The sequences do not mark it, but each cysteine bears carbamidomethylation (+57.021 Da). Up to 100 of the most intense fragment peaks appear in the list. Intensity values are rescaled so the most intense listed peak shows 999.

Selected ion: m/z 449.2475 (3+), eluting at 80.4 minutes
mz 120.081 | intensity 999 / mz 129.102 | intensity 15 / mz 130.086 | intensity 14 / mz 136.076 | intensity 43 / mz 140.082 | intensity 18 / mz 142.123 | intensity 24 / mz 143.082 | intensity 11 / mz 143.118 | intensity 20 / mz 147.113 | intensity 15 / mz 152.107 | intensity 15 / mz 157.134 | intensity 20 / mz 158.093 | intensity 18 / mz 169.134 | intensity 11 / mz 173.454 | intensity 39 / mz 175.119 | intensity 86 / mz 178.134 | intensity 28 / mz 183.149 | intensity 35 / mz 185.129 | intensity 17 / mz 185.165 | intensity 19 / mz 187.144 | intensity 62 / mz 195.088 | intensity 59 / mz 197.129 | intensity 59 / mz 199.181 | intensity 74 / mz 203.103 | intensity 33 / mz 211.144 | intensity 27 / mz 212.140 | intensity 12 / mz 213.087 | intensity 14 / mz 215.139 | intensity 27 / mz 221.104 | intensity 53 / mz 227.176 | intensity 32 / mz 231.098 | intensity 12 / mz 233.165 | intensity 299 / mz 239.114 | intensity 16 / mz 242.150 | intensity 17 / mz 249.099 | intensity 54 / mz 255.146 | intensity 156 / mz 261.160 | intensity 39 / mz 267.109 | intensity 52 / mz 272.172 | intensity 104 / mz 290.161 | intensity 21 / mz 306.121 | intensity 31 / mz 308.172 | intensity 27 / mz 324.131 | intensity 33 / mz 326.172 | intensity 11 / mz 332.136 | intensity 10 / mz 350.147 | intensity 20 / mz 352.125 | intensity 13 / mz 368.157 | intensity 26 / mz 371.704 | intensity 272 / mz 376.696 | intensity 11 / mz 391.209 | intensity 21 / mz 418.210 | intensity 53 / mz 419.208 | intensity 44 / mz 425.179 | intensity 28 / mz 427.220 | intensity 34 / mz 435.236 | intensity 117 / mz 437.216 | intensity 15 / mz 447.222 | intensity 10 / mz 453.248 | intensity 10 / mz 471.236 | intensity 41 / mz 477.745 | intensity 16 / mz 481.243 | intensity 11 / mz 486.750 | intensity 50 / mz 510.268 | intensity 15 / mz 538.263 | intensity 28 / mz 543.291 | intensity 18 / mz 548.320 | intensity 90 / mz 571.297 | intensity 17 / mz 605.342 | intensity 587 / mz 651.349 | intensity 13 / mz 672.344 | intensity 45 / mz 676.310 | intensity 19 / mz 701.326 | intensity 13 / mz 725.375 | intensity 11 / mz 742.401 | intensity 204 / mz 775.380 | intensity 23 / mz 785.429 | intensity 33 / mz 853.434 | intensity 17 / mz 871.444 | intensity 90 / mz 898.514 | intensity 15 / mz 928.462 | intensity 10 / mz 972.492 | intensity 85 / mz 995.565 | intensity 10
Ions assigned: y1 = 175.119; y2 = 272.172; y3 = 435.236; y4 = 548.320; y5 = 605.342; y6 = 742.401; y6++ = 371.704; y7 = 871.444; y8 = 972.492; y8++ = 486.750; y9++ = 543.291; b2 = 261.160; y1-NH3 = 158.093; y2-NH3 = 255.146; y3-NH3 = 418.210; y6-NH3 = 725.375; y7-H2O = 853.434; y7-H2O++ = 427.220; y8-H2O++ = 477.745; a2 = 233.165; internal-LT-CO = 187.144; internal-HG = 195.088; internal-LT-H2O = 197.129; internal-LL-CO = 199.181; internal-TE-CO = 203.103; internal-TE-H2O = 213.087; internal-LT = 215.139; internal-LL = 227.176; internal-TE = 231.098; internal-EH-CO = 239.114; internal-EH-H2O = 249.099; internal-EH = 267.109; internal-EHG-H2O = 306.121; internal-HGI = 308.172; internal-EHG = 324.131; internal-TEH-H2O = 350.147; internal-TEH = 368.157; internal-TEHG = 425.179; internal-EHGI = 437.216; internal-HGIY = 471.236; internal-LTEH = 481.243; immonium F = 120.081; immonium Y = 136.076
Proposed sequence: FLLTEHGIYPR - 0.99
Mods: none
Precursor error: +1.2 ppm
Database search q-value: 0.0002
Source protein: Glycosyltransferase, group 1 family protein (HMPREF0397_0702, D5RBW7)
Protein's organism: Fusobacterium nucleatum
Order taken from the database: F1-L2

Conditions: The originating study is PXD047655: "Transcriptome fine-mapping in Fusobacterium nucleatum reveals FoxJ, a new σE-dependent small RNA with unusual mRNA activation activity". Organism(s): Fusobacterium nucleatum subsp. nucleatum ATCC 23726. Sample conditions: strain: ATCC 23726; material: cells; genome: NZ_CP028109.1. The protein sample was treated with trypsin for digestion. Tandem mass spectra were obtained on Orbitrap Fusion by means of HCD fragmentation.